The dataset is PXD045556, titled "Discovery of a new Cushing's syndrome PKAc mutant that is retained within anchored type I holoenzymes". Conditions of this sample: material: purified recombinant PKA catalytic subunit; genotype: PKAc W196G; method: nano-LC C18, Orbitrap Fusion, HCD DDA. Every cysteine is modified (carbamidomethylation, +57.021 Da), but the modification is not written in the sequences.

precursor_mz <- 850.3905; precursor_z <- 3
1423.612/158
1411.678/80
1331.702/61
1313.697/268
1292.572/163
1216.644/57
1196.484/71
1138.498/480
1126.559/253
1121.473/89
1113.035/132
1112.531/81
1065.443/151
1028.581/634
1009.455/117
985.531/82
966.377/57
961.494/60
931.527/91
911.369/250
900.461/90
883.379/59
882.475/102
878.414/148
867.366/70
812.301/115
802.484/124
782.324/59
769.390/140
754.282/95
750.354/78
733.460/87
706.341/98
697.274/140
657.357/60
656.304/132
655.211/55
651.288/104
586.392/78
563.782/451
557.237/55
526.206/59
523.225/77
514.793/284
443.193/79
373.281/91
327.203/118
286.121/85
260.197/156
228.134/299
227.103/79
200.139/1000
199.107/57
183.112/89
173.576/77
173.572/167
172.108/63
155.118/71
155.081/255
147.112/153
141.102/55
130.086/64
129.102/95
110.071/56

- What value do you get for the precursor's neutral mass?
  From (m/z − 1.00728) × 3 we get 2548.150 Da.

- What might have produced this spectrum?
  #1 NIVDGNHQMEPGMPES(+79.97)FNVLLK [high]

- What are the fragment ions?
  immonium H at 110.071, y1-H2O at 129.102, y1-NH3 at 130.086, y1 at 147.112, PG internal at 155.081, EP-CO internal at 199.107, a2 at 200.139, EP internal at 227.103, b2 at 228.134, y2 at 260.197, PGM internal at 286.121, b3 at 327.203, y3 at 373.281, y9-H3PO4^2+ at 514.793, HQME internal at 526.206, y9^2+ at 563.782, y5 at 586.392, PES(+79.97)FN internal at 655.211, y12-H3PO4^2+ at 657.357, y12^2+ at 706.341, y6 at 733.460, b7 at 750.354, PES(+79.97)FNV internal at 754.282, y7-H3PO4 at 802.484, b8 at 878.414, y7 at 900.461, y8-H3PO4 at 931.527, b9 at 1009.455, y9-H3PO4 at 1028.581, y20-H3PO4^2+ at 1112.531, y20-H3PO4^2+ isotope at 1113.035, b10-NH3 at 1121.473, y9 at 1126.559, b10 at 1138.498, y11-H3PO4 at 1216.644, b12 at 1292.572, y12-H3PO4 at 1313.697, y12 at 1411.678, b13 at 1423.612